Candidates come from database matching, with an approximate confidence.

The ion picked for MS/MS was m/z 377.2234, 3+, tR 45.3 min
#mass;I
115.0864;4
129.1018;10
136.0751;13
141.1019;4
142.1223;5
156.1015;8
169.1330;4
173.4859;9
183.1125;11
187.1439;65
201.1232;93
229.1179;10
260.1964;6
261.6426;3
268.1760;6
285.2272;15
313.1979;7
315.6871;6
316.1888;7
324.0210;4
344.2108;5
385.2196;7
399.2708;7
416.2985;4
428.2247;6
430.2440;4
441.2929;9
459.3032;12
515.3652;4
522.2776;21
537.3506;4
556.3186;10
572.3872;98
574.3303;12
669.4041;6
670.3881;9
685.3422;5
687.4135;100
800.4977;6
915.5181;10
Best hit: TLDIDGVRKI (0.99)
Theoretical neutral mass: 1128.6503 Da
Precursor mass error: -1.7 ppm
Share of listed intensity explained: 71%
Protein match: Gephyrin (GPHN, Q9NQX3)
Protein positions: 611-620
Precursor neutral mass: 1128.648 Da
Residues the ladder does not order: T1-L2, K9-I10
Assigned peaks: y2+ = 260.20; y3+ = 416.30; y4+ = 515.37; y5+ = 572.39; y6+ = 687.41; y6++ = 344.21; y7+ = 800.50; y8+ = 915.52; y3-NH3+ = 399.27; y6-H2O+ = 669.40; y6-NH3+ = 670.39; a2+ = 187.14; LD-CO internal = 201.12; LD internal = 229.12; GVR internal = 313.20; DGVR internal = 428.22; GVRK internal = 441.29

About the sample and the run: The analysed material came from Homo sapiens. Conditions of this sample: run type: fraction series; strain: SK-N-MC expressing HLA-A*02:01; material: cells; health: Ewing sarcoma; treatment: untreated; extract: HLA class I peptides (bb7.2 immunoprecipitation); fraction: 8. Enzyme: none (no digestion step). The mass spectrometer used for acquisition was Orbitrap Fusion.